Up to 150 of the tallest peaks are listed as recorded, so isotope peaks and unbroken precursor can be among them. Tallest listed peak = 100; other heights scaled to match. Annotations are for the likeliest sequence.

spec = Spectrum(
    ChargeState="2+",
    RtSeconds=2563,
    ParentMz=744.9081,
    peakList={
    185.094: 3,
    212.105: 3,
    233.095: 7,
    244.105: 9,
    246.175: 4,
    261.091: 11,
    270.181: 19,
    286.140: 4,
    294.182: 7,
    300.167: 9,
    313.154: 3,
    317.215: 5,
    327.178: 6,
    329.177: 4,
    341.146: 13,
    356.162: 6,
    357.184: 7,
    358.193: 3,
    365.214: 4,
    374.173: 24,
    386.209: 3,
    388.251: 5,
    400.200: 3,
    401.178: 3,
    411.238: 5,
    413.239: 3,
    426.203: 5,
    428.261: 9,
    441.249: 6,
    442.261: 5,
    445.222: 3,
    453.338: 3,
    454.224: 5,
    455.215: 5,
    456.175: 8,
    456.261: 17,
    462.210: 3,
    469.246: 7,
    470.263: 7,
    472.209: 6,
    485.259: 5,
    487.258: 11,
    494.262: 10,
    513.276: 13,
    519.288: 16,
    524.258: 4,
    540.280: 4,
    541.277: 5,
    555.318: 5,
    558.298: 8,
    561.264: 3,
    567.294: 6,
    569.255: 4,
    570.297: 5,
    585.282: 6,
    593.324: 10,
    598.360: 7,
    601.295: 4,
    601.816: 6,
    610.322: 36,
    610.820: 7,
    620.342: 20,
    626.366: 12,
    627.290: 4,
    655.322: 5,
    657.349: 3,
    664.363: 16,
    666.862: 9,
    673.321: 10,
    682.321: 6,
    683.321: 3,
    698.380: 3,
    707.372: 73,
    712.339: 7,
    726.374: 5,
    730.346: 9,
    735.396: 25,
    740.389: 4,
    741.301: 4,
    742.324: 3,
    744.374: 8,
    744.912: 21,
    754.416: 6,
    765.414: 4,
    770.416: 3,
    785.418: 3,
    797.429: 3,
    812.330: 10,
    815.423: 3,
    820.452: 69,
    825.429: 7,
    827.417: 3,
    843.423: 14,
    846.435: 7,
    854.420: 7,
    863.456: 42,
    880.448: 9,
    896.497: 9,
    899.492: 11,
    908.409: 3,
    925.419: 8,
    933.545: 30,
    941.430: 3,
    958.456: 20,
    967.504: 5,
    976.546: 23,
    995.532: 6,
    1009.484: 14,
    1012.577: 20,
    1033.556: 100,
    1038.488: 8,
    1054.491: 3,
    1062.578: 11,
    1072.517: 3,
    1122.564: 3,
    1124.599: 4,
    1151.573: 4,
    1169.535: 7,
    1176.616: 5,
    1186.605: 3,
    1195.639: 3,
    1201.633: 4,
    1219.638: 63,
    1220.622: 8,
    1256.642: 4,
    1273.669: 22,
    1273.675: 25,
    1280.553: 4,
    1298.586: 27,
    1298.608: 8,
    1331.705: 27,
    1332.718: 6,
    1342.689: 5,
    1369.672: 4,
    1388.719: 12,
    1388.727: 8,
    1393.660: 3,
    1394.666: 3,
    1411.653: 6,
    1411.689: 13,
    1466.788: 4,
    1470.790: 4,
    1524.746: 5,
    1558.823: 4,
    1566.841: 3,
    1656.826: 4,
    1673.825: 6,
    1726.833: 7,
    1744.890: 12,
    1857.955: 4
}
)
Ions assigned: int WG (244.11), b3 (270.18), y2 (294.18), int IW (300.17), int IWG (357.18), int IWG isotope (358.19), y3 (365.21), a4 (428.26), b4 (456.26), y4 (494.26), b5 (513.28), y5 (593.32), a6 (598.36), y11-17^2+ (601.82), y11^2+ (610.32), y11^2+ isotope (610.82), b6 (626.37), y6 (664.36), y12^2+ (666.86), y13-18^2+ (707.37), y7 (735.40), prec^2+ (744.91), b7 (754.42), b8 (825.43), y8-17 (846.44), y8 (863.46), b9 (896.50), y9 (976.55), b10 (995.53), y10 (1033.56), b11 (1124.60), b12 (1195.64), y11-18 (1201.63), y11 (1219.64), y11 isotope (1220.62), b13 (1342.69)
Putative IDs:
* GVIWGIQAAVEAFK 0.99
Modified residues: none | Elemental formula: C71H109N17O18 | Precursor error: -8.1 ppm | Explained intensity: 41% | Bonds covered: 12 of 13

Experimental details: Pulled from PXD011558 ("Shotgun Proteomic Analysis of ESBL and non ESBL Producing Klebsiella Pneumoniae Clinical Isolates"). This sample is of Klebsiella pneumoniae subsp. pneumoniae KP5-1 origin. Peptides were produced with trypsin as the protease. Source instrument: TripleTOF 5600.